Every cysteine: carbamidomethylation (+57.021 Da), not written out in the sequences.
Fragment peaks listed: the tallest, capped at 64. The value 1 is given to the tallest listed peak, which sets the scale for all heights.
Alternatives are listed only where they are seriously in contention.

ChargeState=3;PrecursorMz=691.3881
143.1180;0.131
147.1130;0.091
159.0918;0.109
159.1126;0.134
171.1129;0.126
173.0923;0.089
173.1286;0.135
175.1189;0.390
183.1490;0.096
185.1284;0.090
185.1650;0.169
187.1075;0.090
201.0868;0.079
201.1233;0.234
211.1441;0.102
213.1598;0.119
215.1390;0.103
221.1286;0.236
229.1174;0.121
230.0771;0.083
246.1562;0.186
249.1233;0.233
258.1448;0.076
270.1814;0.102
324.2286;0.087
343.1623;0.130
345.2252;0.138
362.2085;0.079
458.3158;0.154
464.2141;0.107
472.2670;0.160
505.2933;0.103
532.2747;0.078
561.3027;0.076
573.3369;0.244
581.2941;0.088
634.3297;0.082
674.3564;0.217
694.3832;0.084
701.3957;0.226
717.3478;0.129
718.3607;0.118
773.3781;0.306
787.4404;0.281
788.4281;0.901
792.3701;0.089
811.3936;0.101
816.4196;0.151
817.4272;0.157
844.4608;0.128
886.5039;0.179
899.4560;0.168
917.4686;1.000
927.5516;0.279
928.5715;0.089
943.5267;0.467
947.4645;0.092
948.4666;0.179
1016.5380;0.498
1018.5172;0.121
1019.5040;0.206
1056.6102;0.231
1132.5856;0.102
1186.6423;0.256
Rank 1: YGKDPILVGIVESQDLVAR, very strong
Mods: none
Calculated monoisotopic mass: 2071.1314 Da
Precursor error: +5.4 ppm
Explained intensity: 60%
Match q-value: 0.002
Precursor neutral mass: 2071.142 Da
Specificity: one end was not made by the enzyme
Order not shown by the fragments: Y1-D4, P5-I6, D15-L16
Ion assignments:
m/z 917.4686: y8
m/z 788.4281: y7
m/z 1016.5380: y9
m/z 943.5267: b9
m/z 175.1189: y1
m/z 787.4404: b7
m/z 1186.6423: y11
m/z 573.3369: y5
m/z 201.1233: VE-CO internal
m/z 1056.6102: b10
m/z 701.3957: y6
m/z 674.3564: b6
m/z 246.1562: y2
m/z 886.5039: b8
m/z 185.1650: LV-CO internal
m/z 899.4560: y8-H2O
m/z 472.2670: b9^2+
m/z 345.2252: y3
m/z 143.1180: GI-CO internal
m/z 171.1129: GI internal
m/z 229.1174: VE internal
m/z 213.1598: LV internal
m/z 464.2141: b4
m/z 211.1441: PI internal
m/z 270.1814: LVG internal
m/z 183.1490: PI-CO internal
m/z 324.2286: PIL internal

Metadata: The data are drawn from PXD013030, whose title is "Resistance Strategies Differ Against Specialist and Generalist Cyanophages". The protein sample was treated with trypsin for digestion. Instrument: Q Exactive; fragmentation: HCD.